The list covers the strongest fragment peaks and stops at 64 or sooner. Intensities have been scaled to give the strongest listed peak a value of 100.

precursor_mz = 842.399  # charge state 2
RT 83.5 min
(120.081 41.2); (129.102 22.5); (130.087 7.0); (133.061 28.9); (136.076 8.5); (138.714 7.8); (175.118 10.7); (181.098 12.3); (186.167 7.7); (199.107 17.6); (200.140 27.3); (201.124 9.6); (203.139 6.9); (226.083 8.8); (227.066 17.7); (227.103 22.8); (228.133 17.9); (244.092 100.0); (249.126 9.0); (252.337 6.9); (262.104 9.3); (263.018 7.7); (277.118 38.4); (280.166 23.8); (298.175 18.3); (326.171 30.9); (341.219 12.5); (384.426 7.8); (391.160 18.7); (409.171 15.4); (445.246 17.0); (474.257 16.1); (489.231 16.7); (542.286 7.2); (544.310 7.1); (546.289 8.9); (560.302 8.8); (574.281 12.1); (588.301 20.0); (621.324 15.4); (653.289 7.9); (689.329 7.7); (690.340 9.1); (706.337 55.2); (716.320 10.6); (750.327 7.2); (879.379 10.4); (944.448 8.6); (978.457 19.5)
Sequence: DQFPEVYVPTVFEN (very high, 99%)
Modifications: none
Monoisotopic mass: 1682.7828 Da
Explained intensity: 68%
Bond coverage: 8 of 13
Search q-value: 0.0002
Observed mass: 1682.783 Da
Specificity: one end was not made by the enzyme
Stretches of unproven order: D1-Q2, P4-V6, P9-V11
Annotated peaks: y1+ at 133.061 | y2+ at 262.104 | y3+ at 409.171 | y6+ at 706.337 | b2+ at 244.092 | b3+ at 391.160 | b6+ at 716.320 | b7+ at 879.379 | b8+ at 978.457 | b2-H2O+ at 226.083 | b2-NH3+ at 227.066 | int PT-H2O at 181.098 | int PT at 199.107 | int TV at 201.124 | int PE at 227.103 | int FE at 277.118 | int VPT-H2O at 280.166 | int VPT at 298.175 | int PEV at 326.171 | int PTVF at 445.246 | int PEVY at 489.231 | int PEVYV at 588.301 | immonium F at 120.081 | immonium Y at 136.076

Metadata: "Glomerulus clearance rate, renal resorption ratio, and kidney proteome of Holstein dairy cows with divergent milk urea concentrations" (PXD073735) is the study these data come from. The biological material was derived from Bos taurus. Recorded for this sample: strain: German Holstein; material: kidney cortex and medulla; medium: total mixed ration, 15% crude protein. Digestion was done with trypsin. The instrument in this experiment was Q Exactive HF.